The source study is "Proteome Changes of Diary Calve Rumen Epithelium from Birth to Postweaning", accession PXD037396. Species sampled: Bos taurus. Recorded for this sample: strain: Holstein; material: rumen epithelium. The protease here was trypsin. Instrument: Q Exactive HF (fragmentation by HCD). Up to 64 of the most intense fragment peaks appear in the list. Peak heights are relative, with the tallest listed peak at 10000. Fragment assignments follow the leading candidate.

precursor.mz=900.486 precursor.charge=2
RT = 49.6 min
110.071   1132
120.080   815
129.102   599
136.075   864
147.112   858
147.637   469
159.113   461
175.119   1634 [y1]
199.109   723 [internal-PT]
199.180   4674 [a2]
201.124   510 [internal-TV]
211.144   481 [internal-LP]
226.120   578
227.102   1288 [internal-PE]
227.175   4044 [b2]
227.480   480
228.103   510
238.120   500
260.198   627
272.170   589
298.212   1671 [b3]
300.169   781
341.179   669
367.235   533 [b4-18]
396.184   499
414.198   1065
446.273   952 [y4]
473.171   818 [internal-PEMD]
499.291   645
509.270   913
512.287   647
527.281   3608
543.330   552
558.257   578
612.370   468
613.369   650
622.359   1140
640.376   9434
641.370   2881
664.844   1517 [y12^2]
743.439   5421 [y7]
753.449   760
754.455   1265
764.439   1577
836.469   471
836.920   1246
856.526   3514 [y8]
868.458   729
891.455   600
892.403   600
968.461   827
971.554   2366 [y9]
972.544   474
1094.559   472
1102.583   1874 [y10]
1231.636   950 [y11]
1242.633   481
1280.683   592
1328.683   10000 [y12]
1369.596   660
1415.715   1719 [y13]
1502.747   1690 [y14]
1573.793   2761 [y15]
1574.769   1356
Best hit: IIASSPEMDLPTVSALR
Probability correct: 99%
Modified residues: none
Molecular formula: C78H134N20O26S
Theoretical neutral mass: 1798.9499 Da
Explained intensity: 52%
Cleavages seen: 11 of 16
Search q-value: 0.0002
Protein: Pyrroline-5-carboxylate reductase 2 (PYCR2, Q17QJ7)
Location: 30-46
Taxon: Bos taurus
Order not fixed by the main ion series: P11-V13, S14-L16